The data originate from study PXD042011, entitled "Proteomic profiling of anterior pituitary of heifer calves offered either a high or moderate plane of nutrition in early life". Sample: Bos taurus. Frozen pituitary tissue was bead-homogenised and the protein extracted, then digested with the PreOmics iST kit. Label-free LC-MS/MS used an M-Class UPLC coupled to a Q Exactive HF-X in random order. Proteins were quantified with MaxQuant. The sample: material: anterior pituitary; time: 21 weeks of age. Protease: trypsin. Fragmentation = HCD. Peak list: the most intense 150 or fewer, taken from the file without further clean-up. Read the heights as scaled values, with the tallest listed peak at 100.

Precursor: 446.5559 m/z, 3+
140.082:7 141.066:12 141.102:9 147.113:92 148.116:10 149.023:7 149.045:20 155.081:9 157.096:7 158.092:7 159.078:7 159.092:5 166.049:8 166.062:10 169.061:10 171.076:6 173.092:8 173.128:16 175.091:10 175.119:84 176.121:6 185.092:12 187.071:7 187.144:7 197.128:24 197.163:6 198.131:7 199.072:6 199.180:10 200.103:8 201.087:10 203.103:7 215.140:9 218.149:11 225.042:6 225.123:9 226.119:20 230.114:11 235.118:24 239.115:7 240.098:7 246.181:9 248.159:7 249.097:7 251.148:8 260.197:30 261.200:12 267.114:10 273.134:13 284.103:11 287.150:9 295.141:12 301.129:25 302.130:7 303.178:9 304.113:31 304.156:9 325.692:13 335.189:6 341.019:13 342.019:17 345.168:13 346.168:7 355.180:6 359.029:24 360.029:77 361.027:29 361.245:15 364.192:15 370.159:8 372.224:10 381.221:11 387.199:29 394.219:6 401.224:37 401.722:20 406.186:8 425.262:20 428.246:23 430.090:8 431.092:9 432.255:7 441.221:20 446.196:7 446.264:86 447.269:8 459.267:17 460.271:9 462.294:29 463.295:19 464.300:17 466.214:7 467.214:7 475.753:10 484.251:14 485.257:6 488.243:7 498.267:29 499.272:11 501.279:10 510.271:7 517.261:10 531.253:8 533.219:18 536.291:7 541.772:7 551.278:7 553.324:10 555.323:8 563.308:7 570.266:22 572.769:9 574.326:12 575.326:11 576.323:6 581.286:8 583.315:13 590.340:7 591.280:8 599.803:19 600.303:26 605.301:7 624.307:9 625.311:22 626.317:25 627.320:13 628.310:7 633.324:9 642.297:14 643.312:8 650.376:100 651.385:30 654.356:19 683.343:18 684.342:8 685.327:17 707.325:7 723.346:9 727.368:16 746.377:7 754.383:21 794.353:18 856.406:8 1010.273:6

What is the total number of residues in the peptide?
The peptide is 11 residues long.

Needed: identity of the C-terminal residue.
Arginine, R.

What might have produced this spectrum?
QGAMYHPQHLR
Reliability: 0.99

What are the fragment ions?
y1 = 175.119, y3 = 425.262, y4 = 553.324, y5 = 650.376, y5^2+ = 325.692, y6^2+ = 394.219, y7^2+ = 475.753, y10^2+ = 605.301, y4-NH3 = 536.291, b2-NH3 = 169.061, b3-H2O = 239.115, b3-NH3 = 240.098, b4-H2O = 370.159, b5-H2O = 533.219, a2 = 158.092, y1 isotope = 176.121, y5 isotope = 651.385

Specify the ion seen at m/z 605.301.
m/z 605.301 is y10^2+: the last 10 residues (GAMYHPQHLR), charge 2+.

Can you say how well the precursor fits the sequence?
Calc. m/z 446.5559, error 0.0 ppm.

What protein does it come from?
Tensin-1 (TNS1, Q9GLM4), residues 579 to 589.